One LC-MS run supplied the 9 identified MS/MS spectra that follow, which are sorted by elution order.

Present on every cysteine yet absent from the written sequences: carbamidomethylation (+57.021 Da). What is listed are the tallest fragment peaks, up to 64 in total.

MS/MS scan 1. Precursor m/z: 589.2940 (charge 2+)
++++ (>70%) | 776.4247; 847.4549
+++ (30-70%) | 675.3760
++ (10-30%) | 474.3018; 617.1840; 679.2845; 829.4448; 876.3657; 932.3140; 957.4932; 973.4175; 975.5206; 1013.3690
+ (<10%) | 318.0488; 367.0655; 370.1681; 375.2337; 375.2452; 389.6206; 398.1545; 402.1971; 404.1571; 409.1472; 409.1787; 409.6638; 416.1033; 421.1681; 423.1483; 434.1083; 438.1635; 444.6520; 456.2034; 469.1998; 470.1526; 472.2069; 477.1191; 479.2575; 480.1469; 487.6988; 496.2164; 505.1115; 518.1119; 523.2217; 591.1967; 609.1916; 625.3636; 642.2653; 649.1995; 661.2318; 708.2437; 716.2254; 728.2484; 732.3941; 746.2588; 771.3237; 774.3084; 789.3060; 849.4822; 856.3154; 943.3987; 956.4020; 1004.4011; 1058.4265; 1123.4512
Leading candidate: DSQATSNVISR
Confidence in the match: 99%
Close rivals: none in contention
Modifications: none | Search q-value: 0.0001
Matched peaks: y(8)+ at 847.4549, y(7)+ at 776.4247, y(6)+ at 675.3760, y(8)-H2O+ at 829.4448, y(9)+ at 975.5206, y(4)+ at 474.3018, y(9)-H2O++ at 479.2575, y(3)+ at 375.2337, TSNV internal at 402.1971

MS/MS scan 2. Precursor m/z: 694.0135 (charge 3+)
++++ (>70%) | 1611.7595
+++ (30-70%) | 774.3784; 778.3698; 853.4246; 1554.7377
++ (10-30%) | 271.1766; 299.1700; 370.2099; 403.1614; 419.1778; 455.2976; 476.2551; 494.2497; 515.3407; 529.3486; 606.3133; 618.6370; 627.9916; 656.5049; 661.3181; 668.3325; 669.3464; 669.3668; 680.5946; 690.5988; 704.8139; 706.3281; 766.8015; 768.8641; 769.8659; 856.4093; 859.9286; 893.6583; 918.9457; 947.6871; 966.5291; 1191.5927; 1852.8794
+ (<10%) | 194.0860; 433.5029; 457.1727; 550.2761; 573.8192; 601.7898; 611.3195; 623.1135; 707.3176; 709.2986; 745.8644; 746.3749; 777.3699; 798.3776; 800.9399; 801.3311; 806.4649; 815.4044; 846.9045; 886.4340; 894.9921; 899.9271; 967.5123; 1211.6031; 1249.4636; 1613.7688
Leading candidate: VQAAVGPM(+15.99)TENLGQGHGQAAK
Confidence in the match: 90%
Close rivals: none in contention
Modifications: oxidation on M8 | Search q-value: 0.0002
Matched peaks: y(16)+ at 1611.7595, y(15)+ at 1554.7377, y(9)+ at 853.4246, y(19)+ at 1852.8794, a(3)+ at 271.1766, b(4)+ at 370.2099, y(10)+ at 966.5291, GPM(+15.99)T internal at 403.1614, y(12)-H2O+ at 1191.5927, b(3)+ at 299.1700, b(7)-NH3+ at 606.3133, y(15)-H2O++ at 768.8641, y(17)-H2O++ at 846.9045, y(6)+ at 611.3195

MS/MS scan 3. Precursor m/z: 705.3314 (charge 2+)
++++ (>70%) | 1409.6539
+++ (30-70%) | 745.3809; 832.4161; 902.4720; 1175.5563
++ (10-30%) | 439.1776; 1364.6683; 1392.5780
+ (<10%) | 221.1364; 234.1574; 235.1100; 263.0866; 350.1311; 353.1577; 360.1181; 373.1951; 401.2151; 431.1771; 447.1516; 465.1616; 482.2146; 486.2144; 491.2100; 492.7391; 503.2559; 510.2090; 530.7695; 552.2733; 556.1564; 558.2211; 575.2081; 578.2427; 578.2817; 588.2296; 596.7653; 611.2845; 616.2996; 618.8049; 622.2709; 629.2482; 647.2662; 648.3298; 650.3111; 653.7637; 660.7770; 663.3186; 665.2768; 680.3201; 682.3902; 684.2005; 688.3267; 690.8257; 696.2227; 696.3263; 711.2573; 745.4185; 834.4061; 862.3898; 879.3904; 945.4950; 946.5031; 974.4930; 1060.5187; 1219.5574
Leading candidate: SFDDLSPEESKR
Confidence in the match: 99%
Close rivals: none in contention
Modifications: none | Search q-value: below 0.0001
Matched peaks: prec+ at 1409.6539, y(6)+ at 745.3809, y(7)+ at 832.4161, y(10)+ at 1175.5563, b(6)-H2O+ at 647.2662, b(4)+ at 465.1616, b(3)+ at 350.1311, y(5)+ at 648.3298, y(9)++ at 530.7695, y(8)+ at 945.4950, b(5)+ at 578.2427, b(4)-H2O+ at 447.1516, y(6)++ at 373.1951, DDLS internal at 431.1771, b(2)+ at 235.1100, b(6)+ at 665.2768, y(9)+ at 1060.5187, prec-H2O++ at 696.3263, FDDL internal at 491.2100

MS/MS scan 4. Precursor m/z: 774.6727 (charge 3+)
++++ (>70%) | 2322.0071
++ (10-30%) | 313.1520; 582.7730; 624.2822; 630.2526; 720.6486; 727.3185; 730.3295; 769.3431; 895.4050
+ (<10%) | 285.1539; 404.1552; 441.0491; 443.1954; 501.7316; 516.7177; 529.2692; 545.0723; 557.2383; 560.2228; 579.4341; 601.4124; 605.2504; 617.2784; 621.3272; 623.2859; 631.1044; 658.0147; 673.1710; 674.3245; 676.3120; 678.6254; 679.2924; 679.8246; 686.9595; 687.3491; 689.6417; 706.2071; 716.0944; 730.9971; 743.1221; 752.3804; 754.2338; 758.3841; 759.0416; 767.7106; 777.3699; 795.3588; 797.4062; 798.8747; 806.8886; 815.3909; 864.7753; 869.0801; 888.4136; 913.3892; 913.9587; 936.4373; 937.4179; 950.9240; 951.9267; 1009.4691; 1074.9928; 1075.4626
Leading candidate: GSCVEAMKPDSKPDGLSEHYD
Confidence in the match: 90%
Close rivals: none in contention
Modifications: only the fixed ones | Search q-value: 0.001
Matched peaks: prec+ at 2322.0071, y(16)++ at 895.4050, y(11)++ at 624.2822, y(13)++ at 730.3295, y(9)++ at 516.7177, b(10)+ at 1075.4626, y(17)-H2O++ at 950.9240, b(4)+ at 404.1552, y(18)++ at 1009.4691

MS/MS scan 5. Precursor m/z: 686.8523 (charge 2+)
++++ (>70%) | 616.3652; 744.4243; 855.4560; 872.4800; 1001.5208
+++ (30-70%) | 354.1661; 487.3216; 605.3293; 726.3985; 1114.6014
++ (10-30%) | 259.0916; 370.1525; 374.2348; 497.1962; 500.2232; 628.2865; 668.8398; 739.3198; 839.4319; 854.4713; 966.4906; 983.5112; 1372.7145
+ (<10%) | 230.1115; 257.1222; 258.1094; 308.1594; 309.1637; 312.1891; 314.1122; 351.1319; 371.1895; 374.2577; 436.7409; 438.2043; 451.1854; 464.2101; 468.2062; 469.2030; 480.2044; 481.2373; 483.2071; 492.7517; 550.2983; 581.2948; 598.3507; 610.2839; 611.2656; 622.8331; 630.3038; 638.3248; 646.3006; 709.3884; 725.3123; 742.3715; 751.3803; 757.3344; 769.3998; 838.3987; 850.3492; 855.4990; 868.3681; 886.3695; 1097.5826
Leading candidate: EELEQQEINLK
Confidence in the match: 99%
Close rivals: none in contention
Modifications: none | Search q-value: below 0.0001
Matched peaks: y(8)+ at 1001.5208, y(7)+ at 872.4800, y(6)+ at 744.4243, y(5)+ at 616.3652, y(7)-NH3+ at 855.4560, b(3)-H2O+ at 354.1661, y(9)+ at 1114.6014, y(4)+ at 487.3216, y(3)+ at 374.2348, y(8)-H2O+ at 983.5112, b(2)+ at 259.0916, b(6)-H2O+ at 739.3198, y(7)-H2O+ at 854.4713, b(7)+ at 886.3695, y(8)-NH3++ at 492.7517, b(4)-H2O+ at 483.2071, b(5)-H2O+ at 611.2656, b(6)+ at 757.3344, EQ internal at 258.1094, LEQ internal at 371.1895, y(7)++ at 436.7409, y(9)-NH3+ at 1097.5826, QQ internal at 257.1222, y(5)-H2O+ at 598.3507, b(7)-H2O+ at 868.3681, EQ-CO internal at 230.1115

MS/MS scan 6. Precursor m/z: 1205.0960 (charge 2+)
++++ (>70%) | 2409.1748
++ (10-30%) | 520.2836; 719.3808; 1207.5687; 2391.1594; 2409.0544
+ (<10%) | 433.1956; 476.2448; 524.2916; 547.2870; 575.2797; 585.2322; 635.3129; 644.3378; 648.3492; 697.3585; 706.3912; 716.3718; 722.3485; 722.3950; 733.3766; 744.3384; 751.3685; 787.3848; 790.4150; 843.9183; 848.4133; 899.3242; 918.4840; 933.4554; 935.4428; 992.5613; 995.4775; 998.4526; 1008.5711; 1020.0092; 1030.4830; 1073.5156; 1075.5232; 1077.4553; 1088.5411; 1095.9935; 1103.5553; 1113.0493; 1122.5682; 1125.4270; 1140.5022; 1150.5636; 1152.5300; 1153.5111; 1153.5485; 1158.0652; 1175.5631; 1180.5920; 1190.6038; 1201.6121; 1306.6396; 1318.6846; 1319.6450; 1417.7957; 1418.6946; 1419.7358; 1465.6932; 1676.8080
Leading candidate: SFQLASVDSGVGASANGAAAAGPFTR
Confidence in the match: 90%
Close rivals: none in contention
Modifications: none | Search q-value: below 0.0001
Matched peaks: prec+ at 2409.1748, y(7)+ at 719.3808, y(4)+ at 520.2836, y(6)+ at 648.3492, b(4)+ at 476.2448, y(13)+ at 1190.6038, y(8)+ at 790.4150, b(14)+ at 1306.6396, y(12)+ at 1103.5553, y(10)+ at 918.4840, b(8)+ at 848.4133, b(11)-H2O+ at 1073.5156, b(7)+ at 733.3766, b(5)+ at 547.2870, b(9)+ at 935.4428, b(7)-NH3+ at 716.3718, y(19)+ at 1676.8080

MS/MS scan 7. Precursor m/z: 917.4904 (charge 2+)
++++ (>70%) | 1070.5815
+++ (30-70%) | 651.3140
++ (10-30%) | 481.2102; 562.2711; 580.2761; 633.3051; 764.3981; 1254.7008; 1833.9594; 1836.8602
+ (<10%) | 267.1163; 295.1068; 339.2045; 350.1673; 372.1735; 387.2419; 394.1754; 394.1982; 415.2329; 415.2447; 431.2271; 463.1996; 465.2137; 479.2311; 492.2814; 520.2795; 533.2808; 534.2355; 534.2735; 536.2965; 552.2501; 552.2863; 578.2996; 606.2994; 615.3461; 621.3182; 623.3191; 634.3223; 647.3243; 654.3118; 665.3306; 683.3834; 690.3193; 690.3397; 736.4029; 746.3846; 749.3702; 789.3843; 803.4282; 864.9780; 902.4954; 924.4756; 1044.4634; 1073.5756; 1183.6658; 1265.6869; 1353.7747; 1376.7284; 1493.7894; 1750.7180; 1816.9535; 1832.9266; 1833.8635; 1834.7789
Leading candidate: SVYMVAIPAVIQAGSEAK
Confidence in the match: 90%
Close rivals: none in contention
Modifications: none | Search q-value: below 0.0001
Matched peaks: y(11)+ at 1070.5815, b(6)+ at 651.3140, b(6)-H2O+ at 633.3051, b(5)+ at 580.2761, b(4)+ at 481.2102, b(7)+ at 764.3981, b(5)-H2O+ at 562.2711, y(13)+ at 1254.7008, y(12)+ at 1183.6658, b(3)+ at 350.1673, a(6)+ at 623.3191, a(5)+ at 552.2863, YMVA internal at 465.2137, VYM internal at 394.1754, b(7)-H2O+ at 746.3846, y(7)+ at 690.3397, a(7)+ at 736.4029, y(8)+ at 803.4282, MVAI internal at 415.2329, y(17)-H2O++ at 864.9780, y(9)+ at 902.4954, b(4)-H2O+ at 463.1996, y(14)+ at 1353.7747

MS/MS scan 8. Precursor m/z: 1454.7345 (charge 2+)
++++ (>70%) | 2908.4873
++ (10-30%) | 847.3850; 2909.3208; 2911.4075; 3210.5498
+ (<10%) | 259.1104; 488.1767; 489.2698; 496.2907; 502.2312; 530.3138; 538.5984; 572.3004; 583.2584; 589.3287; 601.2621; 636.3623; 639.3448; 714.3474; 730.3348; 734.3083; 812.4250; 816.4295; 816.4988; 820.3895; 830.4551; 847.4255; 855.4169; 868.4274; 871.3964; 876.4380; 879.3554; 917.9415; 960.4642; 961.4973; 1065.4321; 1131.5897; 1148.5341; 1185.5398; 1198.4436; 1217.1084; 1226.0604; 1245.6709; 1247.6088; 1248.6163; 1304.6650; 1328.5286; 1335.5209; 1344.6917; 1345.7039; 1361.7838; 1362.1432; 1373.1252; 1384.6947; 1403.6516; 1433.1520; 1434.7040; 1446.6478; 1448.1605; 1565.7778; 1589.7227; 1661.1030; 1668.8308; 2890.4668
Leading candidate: DATMSILDIGLLTGFIVDTDDLNQLSK
Confidence in the match: 90%
Close rivals: none in contention
Modifications: none | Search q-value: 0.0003
Matched peaks: prec+ at 2908.4873, b(8)+ at 847.3850, y(5)+ at 589.3287, b(9)+ at 960.4642, y(10)+ at 1148.5341, b(7)-H2O+ at 714.3474, b(13)+ isotope at 1345.7039, y(11)+ at 1247.6088, b(5)-H2O+ at 488.1767, b(13)+ at 1344.6917, b(6)-H2O+ at 601.2621, y(5)-NH3+ at 572.3004, y(23)++ at 1245.6709

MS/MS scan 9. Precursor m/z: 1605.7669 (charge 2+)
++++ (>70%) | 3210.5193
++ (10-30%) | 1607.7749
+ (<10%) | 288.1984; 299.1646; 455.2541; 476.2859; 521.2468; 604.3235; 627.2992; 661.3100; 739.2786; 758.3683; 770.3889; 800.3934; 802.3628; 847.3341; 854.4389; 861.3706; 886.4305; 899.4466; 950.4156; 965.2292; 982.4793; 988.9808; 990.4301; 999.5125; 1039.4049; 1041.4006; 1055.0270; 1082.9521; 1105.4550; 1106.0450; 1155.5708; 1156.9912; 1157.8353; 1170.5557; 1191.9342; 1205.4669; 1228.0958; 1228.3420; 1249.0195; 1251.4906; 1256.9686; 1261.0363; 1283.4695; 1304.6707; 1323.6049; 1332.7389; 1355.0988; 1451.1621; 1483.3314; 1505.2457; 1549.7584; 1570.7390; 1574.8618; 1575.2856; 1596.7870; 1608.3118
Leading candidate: DSTQNLVQLPM(+15.99)TTDSFLYLGAEYMSTIR
Confidence in the match: 90%
Close rivals: none in contention
Modifications: oxidation on M11 | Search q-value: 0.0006
Matched peaks: b(9)+ at 999.5125, b(7)+ at 758.3683, b(8)+ at 886.4305, y(4)+ at 476.2859, b(9)-NH3+ at 982.4793, prec-H2O++ at 1596.7870, y(2)+ at 288.1984, y(6)+ at 770.3889, y(7)+ at 899.4466

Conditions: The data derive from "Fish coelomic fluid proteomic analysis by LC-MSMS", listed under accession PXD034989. Digest: trypsin. The measurements were made on timsTOF Pro.